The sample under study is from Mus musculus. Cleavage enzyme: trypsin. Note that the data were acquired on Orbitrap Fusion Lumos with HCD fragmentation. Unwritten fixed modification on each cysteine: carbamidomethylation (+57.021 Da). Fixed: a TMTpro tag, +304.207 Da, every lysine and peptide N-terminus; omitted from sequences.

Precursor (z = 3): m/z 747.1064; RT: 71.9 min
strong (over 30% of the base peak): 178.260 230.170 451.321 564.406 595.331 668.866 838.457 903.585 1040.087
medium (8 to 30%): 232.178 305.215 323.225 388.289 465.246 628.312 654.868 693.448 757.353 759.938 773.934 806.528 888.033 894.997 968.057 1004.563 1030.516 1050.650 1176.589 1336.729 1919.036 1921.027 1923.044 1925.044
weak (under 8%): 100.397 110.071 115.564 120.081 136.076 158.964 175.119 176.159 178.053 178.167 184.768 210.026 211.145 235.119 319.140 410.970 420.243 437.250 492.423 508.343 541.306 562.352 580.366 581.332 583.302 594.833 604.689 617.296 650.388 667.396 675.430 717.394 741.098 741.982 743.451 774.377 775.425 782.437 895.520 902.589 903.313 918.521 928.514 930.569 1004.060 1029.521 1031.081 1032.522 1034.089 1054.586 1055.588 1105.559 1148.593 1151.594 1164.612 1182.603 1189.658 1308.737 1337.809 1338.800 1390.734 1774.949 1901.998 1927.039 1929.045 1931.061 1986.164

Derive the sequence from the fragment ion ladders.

The precursor appears at m/z 747.1064 with charge 3+; its neutral mass is 2238.297 Da.

We read the y series from the C-terminus, starting from water plus a proton (19.018):
y1 451.321: +432.303 = K(+304.21)
y2 564.406: +113.085 = L/I
y3 693.448: +129.042 = E
y4 806.528: +113.080 = L/I
y5 903.585: +97.057 = P
y6 1050.650: +147.065 = F
Final y -> MH+: 1188.65 = a gap, left open

b-ion ladder, read starting at the N-terminus, from a single proton (1.007):
b1 465.246: +464.239 = C(+57.02) with the terminal +304.21
b2 628.312: +163.066 = Y
b3 757.353: +129.041 = E
b4 1189.658: +432.305 = K(+304.21)
b5 1336.729: +147.071 = F

The matched peptide reads CYEKFPLELK and has a calculated mass of 2238.290 Da. Caveat: nothing in these steps tells L from I.

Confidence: 0.99
Assigned peaks:
* 120.081 = immonium F
* 136.076 = immonium Y
* 211.145 = internal PL
* 305.215 = intact tag
* 437.250 = a1
* 451.321 = y1
* 465.246 = b1
* 562.352 = internal EK
* 564.406 = y2
* 595.331 = b4²⁺
* 628.312 = b2
* 668.866 = b5²⁺
* 693.448 = y3
* 717.394 = b6²⁺
* 741.098 = precursor-H2O³⁺
* 741.982 = y7²⁺
* 757.353 = b3
* 773.934 = b7²⁺
* 806.528 = y4
* 838.457 = b8²⁺
* 888.033 = y9²⁺
* 894.997 = b9²⁺
* 903.585 = y5
* 1050.650 = y6
* 1189.658 = b4
* 1308.737 = a5
* 1336.729 = b5